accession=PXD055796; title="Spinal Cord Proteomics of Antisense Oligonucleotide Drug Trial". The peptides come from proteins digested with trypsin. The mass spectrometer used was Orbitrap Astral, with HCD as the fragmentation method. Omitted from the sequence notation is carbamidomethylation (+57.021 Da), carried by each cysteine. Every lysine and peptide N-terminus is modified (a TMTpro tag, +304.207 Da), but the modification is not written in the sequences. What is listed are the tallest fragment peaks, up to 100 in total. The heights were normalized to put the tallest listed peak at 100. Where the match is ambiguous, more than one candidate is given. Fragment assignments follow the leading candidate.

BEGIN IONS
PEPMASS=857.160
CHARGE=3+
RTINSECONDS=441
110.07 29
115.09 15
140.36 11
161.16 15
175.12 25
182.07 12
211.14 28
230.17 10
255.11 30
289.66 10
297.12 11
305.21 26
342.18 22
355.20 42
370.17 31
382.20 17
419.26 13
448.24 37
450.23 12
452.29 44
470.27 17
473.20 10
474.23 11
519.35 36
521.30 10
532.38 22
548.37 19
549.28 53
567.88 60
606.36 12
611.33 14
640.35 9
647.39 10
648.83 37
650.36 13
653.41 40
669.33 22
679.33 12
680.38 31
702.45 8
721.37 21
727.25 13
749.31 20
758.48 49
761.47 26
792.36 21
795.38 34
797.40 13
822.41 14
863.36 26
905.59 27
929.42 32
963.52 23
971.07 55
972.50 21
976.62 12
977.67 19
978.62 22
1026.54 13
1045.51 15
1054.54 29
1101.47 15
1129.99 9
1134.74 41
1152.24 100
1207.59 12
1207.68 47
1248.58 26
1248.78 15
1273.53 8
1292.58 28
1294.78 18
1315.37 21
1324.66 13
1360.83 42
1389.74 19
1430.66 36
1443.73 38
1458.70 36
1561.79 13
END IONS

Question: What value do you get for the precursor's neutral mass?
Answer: 2568.458 Da, calculated as (m/z − 1.00728) × 3.

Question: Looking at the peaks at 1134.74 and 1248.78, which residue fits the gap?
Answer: The gap comes to 114.04. The residue that fits is asparagine (N), residue mass 114.04.

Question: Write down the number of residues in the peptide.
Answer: 16 residues in total.

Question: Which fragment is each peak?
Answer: 519.35 (y4++) | 1134.74 (y5) | 567.88 (y5++) | 1248.78 (y6) | 653.41 (y7++) | 758.48 (y9++) | 452.29 (b1) | 669.33 (b3) | 797.40 (b4) | 1054.54 (b7) | 971.07 (y14-NH3++) | 355.20 (LGSP internal) | 382.20 (PLGN internal) | 305.21 (cleaved tag)

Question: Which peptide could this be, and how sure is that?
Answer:
1. FCGQLGSPLGNPPGKK, probability 99%